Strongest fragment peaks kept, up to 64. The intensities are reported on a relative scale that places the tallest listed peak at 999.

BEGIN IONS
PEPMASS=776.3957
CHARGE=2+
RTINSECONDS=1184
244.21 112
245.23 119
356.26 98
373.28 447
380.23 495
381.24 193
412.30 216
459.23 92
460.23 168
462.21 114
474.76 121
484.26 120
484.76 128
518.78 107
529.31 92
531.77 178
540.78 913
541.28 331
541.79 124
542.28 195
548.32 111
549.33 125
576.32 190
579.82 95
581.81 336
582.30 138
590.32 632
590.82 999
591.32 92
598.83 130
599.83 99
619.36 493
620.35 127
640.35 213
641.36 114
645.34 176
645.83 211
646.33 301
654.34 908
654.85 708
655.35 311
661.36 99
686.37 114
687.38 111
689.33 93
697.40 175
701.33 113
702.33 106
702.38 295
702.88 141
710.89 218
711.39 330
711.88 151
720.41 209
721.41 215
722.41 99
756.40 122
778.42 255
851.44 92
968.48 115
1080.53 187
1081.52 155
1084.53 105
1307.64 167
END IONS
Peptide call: EHLPAATMDNVQIL
Estimated confidence: confident, 99%
Modified residues: none
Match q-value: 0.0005
Protein: NADH-cytochrome b5 reductase 1 (CBR1, P38626)
Residues whose order the peaks leave open: E1-L3, P4-A5, D9-N10
Assigned peaks: 245.23 (y2 +IL) | 373.28 (y3 +Q) | 701.33 (y6 +DNV) | 380.23 (b3 +EHL) | 548.32 (b5 +PA) | 619.36 (b6 +A) | 720.41 (b7 +T) | 851.44 (b8 +M) | 1080.53 (b10 +DN) | 540.78 (b10++) | 590.32 (b11++ +V) | 1307.64 (b12 +Q) | 654.34 (b12++) | 710.89 (b13++ +I) | 356.26 (y3-NH3) | 459.23 (b4-H2O) | 702.38 (b7-H2O) | 620.35 (b6 M+1) | 1081.52 (b10 M+1)

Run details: Derived from Saccharomyces cerevisiae. Experimental condition: strain: BY4741; material: isolated vacuoles; genotype: vps35 deletion; time: stationary phase. Protein cleavage by trypsin. Fragments were measured at unit resolution, so match them within 0.5 m/z.